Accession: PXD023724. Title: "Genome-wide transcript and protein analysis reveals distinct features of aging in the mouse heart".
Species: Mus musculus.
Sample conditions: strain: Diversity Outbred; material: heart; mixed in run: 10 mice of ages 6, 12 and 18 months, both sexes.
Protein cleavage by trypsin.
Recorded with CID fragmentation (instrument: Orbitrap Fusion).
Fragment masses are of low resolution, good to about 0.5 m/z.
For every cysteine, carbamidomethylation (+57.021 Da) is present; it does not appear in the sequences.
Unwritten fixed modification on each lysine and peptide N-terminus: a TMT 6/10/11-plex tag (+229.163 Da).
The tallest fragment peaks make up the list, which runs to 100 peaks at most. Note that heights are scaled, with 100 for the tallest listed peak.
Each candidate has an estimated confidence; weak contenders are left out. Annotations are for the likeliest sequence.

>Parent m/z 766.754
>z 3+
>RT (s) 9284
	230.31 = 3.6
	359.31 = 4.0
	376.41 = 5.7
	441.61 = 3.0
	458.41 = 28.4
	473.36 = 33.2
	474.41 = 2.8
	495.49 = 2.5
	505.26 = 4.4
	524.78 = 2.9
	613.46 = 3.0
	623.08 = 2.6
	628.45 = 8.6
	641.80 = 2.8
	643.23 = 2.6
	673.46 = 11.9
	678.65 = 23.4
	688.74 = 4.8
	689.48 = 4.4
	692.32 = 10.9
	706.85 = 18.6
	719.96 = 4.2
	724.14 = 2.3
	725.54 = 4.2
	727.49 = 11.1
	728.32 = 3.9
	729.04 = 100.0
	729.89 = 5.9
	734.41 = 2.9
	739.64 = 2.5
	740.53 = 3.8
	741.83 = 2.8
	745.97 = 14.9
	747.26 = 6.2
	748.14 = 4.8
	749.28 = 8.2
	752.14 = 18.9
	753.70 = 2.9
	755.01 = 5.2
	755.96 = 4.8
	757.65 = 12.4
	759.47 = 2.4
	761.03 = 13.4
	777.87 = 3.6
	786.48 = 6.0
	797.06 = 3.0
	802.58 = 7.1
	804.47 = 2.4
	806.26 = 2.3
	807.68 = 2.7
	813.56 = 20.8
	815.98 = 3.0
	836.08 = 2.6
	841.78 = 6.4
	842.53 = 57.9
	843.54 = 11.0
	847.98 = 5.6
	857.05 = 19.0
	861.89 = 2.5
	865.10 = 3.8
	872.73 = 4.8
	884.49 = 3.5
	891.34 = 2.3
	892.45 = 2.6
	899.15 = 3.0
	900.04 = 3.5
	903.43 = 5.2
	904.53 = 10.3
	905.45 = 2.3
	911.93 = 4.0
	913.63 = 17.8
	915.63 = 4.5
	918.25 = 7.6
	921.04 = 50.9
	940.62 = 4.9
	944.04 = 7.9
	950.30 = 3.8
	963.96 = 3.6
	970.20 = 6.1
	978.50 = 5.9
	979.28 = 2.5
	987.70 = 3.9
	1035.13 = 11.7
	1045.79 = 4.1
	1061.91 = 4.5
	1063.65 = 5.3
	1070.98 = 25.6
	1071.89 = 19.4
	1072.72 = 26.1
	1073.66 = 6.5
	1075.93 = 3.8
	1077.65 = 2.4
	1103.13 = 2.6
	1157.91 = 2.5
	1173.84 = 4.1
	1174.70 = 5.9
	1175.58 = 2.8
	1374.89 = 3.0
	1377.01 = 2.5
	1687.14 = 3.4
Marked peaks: none
Peptide call: no reliable match
Neutral mass: 2297.240 Da